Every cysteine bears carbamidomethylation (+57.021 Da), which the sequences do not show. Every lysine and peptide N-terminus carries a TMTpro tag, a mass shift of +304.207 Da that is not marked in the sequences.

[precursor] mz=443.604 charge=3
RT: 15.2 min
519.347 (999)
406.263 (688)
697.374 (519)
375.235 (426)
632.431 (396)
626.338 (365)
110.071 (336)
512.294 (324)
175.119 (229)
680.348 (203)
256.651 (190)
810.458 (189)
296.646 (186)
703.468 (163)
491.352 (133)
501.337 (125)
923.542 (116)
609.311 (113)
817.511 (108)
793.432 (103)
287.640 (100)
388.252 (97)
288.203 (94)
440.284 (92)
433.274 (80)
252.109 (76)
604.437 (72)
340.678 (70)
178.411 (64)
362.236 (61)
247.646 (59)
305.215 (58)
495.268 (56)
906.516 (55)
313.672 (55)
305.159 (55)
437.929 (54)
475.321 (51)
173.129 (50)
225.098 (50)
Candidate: TLLANHSLR (firm, 99%)
PTMs: only the fixed ones | Chemical formula: C52[13C]7H102N16[15N]2O16 | Calculated mass: 1327.7897 Da | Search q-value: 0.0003 | Source protein: Ribonuclease inhibitor (RNH1, P13489) | Organism: Homo sapiens | Neutral mass: 1327.790 Da | Cleavage: one end was not made by the enzyme
Peak identities: [(519.347, "b2"), (406.263, "b1"), (697.374, "y6"), (375.235, "y3"), (632.431, "b3"), (626.338, "y5"), (110.071, "H immonium"), (512.294, "y4"), (175.119, "y1"), (680.348, "y6-NH3"), (256.651, "y4^2"), (810.458, "y7"), (703.468, "b4"), (491.352, "a2"), (501.337, "b2-H2O"), (923.542, "y8"), (609.311, "y5-NH3"), (817.511, "b5"), (793.432, "y7-NH3"), (288.203, "y2"), (252.109, "int NH"), (604.437, "a3"), (340.678, "y6-NH3^2"), (247.646, "y4-H2O^2"), (305.215, "whole tag"), (495.268, "y4-NH3"), (906.516, "y8-NH3"), (313.672, "y5^2"), (305.159, "y5-NH3^2"), (437.929, "precursor-NH3^3"), (225.098, "int HS")]

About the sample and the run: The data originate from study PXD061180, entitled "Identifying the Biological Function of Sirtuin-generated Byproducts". organism=Homo sapiens. Recorded for this sample: strain: HCT116; material: cell lysate; extract: soluble fraction after 48-58 °C heat gradient; multiplexed treatments: water control, O-acetyl-ADP-ribose, ADP-ribose, nicotinamide, NAD, AMP (1 mM each). The digestion used trypsin. Peptides were fragmented with HCD and the spectra were recorded on Orbitrap Fusion Lumos.